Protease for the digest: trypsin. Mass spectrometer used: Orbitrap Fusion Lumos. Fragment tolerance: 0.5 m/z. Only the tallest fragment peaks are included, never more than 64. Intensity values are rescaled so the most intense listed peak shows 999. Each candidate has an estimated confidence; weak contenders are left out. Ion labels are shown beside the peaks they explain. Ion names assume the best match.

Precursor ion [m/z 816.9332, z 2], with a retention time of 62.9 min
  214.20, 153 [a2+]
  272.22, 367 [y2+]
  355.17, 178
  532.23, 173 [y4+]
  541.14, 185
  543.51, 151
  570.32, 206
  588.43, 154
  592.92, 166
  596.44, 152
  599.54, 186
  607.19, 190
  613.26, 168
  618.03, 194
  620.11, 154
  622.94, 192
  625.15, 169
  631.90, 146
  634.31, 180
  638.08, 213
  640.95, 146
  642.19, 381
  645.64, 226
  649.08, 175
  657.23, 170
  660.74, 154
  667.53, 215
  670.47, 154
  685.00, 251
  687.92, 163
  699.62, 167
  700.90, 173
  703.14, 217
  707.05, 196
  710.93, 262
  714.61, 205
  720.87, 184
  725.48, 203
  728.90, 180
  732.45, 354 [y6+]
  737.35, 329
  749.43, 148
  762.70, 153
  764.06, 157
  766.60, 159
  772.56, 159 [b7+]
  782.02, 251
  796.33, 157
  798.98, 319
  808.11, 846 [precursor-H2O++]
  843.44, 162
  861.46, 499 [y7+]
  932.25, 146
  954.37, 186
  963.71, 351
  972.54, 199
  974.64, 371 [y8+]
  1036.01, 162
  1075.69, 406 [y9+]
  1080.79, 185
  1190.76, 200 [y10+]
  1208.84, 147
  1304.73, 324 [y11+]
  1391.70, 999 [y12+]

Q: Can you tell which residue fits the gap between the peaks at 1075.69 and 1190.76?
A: It works out to 115.07, which fits aspartate (D) (residue mass 115.03).

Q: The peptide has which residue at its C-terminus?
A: Arginine, symbol R.

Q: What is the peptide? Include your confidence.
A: QLSNDTLESIFIPR
Probability: 0.99

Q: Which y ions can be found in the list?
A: y2, y4, y6, y7, y8, y9, y10, y11 and y12.

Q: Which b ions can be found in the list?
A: b7.